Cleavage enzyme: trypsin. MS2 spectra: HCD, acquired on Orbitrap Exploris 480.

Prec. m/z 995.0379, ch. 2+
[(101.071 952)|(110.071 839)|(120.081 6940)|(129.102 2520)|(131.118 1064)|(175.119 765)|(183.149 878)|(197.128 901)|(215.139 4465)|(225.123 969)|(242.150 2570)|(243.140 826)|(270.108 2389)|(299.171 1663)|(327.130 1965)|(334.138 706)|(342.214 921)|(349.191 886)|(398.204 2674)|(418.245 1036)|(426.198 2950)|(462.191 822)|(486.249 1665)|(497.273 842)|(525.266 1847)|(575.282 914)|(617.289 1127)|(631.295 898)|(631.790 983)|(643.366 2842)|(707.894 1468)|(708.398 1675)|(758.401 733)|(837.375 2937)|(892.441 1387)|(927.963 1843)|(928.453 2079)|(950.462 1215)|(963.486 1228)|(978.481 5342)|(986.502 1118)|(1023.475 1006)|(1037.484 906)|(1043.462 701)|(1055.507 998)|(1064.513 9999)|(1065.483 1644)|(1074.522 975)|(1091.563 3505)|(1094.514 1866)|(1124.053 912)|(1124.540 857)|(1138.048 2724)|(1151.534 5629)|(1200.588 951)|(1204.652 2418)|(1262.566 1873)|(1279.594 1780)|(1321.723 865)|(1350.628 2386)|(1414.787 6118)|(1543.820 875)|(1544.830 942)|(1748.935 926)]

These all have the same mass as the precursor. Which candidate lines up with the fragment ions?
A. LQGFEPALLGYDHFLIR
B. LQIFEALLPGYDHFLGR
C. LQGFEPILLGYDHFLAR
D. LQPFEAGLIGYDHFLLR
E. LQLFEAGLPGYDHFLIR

Answer: C

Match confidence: 0.99
Peak annotations:
  175.119 y1
  643.366 y5
  758.401 y6
  978.481 y8
  1091.563 y9
  1204.652 y10
  1414.787 y12
  707.894 y12^2
  1543.820 y13
  242.150 b2
  299.171 b3
  575.282 b5
  342.214 y3-17
  225.123 b2-17
  334.138 GFE internal
  101.071 imm(Q)
  110.071 imm(H)
  120.081 imm(F)
  708.398 y12^2 iso1
  1544.830 y13 iso1
Looks chimeric with: EIPGDGVVSGFGLVDGRPVACAASDFLAQGGSLGYMHAMK (4+), giving y3 349.191, y4 486.249, y5 617.289, y7 837.375, y8 950.462, y9 1037.484, y10 1094.514, y11 1151.534, y12 1279.594, y13 1350.628